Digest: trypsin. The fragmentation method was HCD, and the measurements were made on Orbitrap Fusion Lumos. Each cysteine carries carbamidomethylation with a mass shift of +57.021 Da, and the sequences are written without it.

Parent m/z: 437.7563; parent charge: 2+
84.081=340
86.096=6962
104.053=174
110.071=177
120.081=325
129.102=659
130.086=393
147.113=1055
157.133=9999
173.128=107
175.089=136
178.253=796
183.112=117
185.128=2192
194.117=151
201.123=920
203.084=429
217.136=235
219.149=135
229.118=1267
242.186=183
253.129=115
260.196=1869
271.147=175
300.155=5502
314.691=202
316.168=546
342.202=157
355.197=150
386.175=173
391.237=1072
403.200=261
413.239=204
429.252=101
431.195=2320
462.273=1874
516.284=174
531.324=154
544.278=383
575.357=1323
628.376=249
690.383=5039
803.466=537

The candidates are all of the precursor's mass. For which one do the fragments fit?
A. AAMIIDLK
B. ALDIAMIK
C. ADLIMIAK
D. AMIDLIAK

The peptide is ALDIAMIK (B).

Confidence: 99%
Annotation: 84.081 is imm(K-NH3); 86.096 is imm(L/I); 104.053 is imm(M); 129.102 is y1-H2O; 130.086 is y1-NH3; 147.113 is y1; 157.133 is a2; 175.089 is internal-AM-CO; 185.128 is b2; 201.123 is internal-LD-CO; 203.084 is internal-AM; 229.118 is internal-LD; 242.186 is y2-H2O; 260.196 is y2; 300.155 is b3; 316.168 is internal-IAM; 342.202 is internal-LDI; 391.237 is y3; 413.239 is b4; 429.252 is internal-IAMI; 431.195 is internal-DIAM; 462.273 is y4; 575.357 is y5; 690.383 is y6; 803.466 is y7